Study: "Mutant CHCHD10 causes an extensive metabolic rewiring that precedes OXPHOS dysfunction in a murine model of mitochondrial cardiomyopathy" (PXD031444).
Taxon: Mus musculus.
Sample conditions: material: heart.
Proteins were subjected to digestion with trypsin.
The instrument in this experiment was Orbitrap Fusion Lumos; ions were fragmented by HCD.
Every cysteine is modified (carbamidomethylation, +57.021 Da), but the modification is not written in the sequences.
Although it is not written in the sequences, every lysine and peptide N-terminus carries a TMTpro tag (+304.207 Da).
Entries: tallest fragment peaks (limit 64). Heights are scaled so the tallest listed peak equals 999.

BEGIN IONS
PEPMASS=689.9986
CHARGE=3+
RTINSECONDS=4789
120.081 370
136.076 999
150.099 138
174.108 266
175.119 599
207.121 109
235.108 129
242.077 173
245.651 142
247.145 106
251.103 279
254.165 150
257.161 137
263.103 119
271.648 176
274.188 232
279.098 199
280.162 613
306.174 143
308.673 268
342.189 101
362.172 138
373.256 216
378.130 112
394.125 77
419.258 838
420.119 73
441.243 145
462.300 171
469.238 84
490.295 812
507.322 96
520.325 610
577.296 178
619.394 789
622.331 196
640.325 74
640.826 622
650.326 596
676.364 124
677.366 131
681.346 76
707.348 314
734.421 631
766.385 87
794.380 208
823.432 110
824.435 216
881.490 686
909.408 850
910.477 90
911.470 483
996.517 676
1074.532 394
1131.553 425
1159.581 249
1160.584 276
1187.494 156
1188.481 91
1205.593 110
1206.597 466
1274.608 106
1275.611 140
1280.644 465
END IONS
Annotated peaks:
175.119 y1 +R
274.188 y2 +V
373.256 y3 +V
520.325 y4 +F
619.394 y5 +V
734.421 y6 +D
881.490 y7 +F
996.517 y8 +D
1159.581 y9 +Y
1274.608 y10 +D
419.258 b1 +N
490.295 b2 +A
650.326 b3 +C
707.348 b4 +G
794.380 b5 +S
909.408 b6 +D
1187.494 b8 +YD
257.161 y2-NH3
462.300 a2
622.331 a3
766.385 a5
235.108 DF-CO internal
247.145 VF internal
251.103 DY-CO internal
263.103 DF internal
279.098 DY internal
362.172 FDV internal
378.130 DFD internal
394.125 DYD internal
420.119 CGSD internal
120.081 immonium F
136.076 immonium Y
1160.584 y9 M+1
1275.611 y10 M+1
ID: NACGSDYDFDVFVVR
How sure: high, 99%
Lower-ranked matches: -
Mods: only the fixed ones; Mass error: +2.3 ppm; Bonds covered: 14 of 14; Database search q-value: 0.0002; From protein: NADH dehydrogenase [ubiquinone] flavoprotein 1, mitochondrial (Ndufv1, Q91YT0); Location: 185-199; Protein's organism: Mus musculus; Precursor neutral mass: 2066.974 Da